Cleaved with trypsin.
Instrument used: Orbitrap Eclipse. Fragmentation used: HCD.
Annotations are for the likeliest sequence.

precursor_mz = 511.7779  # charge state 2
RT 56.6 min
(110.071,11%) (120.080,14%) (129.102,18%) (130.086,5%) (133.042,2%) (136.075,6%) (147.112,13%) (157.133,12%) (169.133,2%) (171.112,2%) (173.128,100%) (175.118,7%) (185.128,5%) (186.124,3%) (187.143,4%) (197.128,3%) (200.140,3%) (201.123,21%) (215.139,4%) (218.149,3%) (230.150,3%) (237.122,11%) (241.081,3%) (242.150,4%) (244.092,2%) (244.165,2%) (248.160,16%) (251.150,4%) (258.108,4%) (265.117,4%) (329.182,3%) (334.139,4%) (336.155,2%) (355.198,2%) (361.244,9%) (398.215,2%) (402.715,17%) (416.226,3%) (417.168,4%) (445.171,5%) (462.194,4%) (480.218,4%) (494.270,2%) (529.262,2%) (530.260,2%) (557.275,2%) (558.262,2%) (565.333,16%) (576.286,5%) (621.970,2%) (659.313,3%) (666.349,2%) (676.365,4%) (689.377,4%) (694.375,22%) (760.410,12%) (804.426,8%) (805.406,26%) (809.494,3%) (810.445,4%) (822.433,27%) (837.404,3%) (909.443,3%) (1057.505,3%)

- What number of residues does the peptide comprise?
  Its length is 9 residues.

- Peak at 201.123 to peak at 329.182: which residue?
  The gap comes to 128.059. The residue that fits is glutamine (Q), residue mass 128.059.

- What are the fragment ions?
  y1 +K at 147.112; y2 +T at 248.160; y3 +I at 361.244; y5 +GF at 565.333; y6 +E at 694.375; y7 +Q at 822.433; b2 +SL at 201.123; b3 +Q at 329.182; y1-H2O at 129.102; y1-NH3 at 130.086; y2-H2O at 230.150; y6-H2O at 676.365; y7-H2O at 804.426; y7-NH3 at 805.406; y7-H2O++ at 402.715; a2 at 173.128; int. IT-CO at 187.143; int. IT-H2O at 197.128; int. IT at 215.139; int. LQ at 242.150; int. QE at 258.108; int. EGF at 334.139; int. QEGF at 462.194; F immonium at 120.080

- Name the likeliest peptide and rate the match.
  SLQEGFITK (prob. 99%)